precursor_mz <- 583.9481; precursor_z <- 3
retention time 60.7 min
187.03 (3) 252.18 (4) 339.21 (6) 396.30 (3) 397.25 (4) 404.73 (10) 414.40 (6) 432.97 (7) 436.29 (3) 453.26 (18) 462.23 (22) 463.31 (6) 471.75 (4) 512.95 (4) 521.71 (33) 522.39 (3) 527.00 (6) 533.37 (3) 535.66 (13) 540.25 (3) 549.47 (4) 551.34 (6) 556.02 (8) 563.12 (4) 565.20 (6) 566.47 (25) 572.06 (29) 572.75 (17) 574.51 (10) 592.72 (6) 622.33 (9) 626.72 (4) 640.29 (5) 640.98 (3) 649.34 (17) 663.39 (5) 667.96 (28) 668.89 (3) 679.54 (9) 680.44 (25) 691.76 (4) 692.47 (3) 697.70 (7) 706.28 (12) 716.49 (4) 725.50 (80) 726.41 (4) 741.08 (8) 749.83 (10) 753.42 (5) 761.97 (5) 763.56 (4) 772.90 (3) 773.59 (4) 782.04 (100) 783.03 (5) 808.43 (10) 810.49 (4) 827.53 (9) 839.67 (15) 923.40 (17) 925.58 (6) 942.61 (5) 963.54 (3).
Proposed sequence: NIHDAAGEDFNINSPK(+8)
Conf.: 0.99
Modified residues: a heavy SILAC label on K16; Calculated mass: 1748.8209 Da; Matched intensity: 34%; Species: Staphylococcus aureus
Fragment ions:
252.18	y2
339.21	y3
404.73	b8(2+)
436.29	y4-NH3
453.26	y4 or b9-H2O(2+)
462.23	b9(2+) or b4-H2O
533.37	b5-H2O
535.66	b10(2+)
551.34	b5
566.47	y5
622.33	b6
649.34	b12(2+)
663.39	y6-NH3
680.44	y6
706.28	b13(2+)
741.08	b14-H2O(2+)
749.83	b14(2+)
761.97	y14(2+)
808.43	b8
827.53	y7
923.40	b9
942.61	y8

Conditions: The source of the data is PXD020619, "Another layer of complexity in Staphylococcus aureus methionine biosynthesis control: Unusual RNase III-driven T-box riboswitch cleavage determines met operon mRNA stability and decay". The sample was obtained from Staphylococcus aureus subsp. aureus str. Newman. The proteins had been digested by trypsin. Method used for fragmentation: CID. Expect fragment mass errors of up to 0.5 m/z.